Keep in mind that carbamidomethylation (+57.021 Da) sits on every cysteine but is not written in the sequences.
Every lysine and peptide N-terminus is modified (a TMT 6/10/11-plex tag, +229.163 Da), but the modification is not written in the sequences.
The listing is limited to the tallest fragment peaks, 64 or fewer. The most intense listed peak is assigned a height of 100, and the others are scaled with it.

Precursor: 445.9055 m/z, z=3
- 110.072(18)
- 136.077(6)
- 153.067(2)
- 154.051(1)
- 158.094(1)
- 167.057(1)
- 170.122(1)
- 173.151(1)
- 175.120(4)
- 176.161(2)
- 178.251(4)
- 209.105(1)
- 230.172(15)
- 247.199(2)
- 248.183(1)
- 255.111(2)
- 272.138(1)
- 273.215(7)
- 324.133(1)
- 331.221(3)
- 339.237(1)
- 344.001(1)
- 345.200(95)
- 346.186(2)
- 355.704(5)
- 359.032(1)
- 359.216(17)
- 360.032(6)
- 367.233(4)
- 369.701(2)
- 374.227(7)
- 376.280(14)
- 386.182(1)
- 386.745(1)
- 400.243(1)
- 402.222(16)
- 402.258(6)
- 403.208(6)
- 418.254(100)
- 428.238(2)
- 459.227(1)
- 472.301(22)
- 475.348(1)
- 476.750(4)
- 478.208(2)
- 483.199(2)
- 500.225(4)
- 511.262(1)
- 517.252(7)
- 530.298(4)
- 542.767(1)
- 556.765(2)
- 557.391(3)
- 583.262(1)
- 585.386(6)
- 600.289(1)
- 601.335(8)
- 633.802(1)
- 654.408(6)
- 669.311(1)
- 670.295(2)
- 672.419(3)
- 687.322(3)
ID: ELISM[+15.9949]NGGNR [99%]
Modifications: oxidation on M5
Mass error: +9.8 ppm
Share of listed intensity explained: 24%
Bond coverage: 8 of 9
Protein's organism: Desulfitobacterium hafniense
Residues whose order the peaks leave open: G8-N9
Peak labels:
175.12: y1
346.19: y3
403.21: y4
517.25: y5
359.22: b1
472.30: b2
585.39: b3
672.42: b4
158.09: y1-NH3
272.14: y2-NH3
386.18: y4-NH3
500.23: y5-NH3
600.29: y6-CH4SO
324.13: y6-NH3++
687.32: y7-CH4SO
654.41: b4-H2O
331.22: a1
557.39: a3
230.17: whole tag

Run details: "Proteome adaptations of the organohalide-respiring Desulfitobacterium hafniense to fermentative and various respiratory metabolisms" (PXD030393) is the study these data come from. The biological material was derived from Desulfitobacterium hafniense DCB-2. Sample conditions: strain: DCB-2; material: cells; extract: OFF-Gel peptide fraction; fraction: 08. For digestion, trypsin was used. Tandem mass spectra were obtained on Orbitrap Fusion Lumos by means of HCD fragmentation.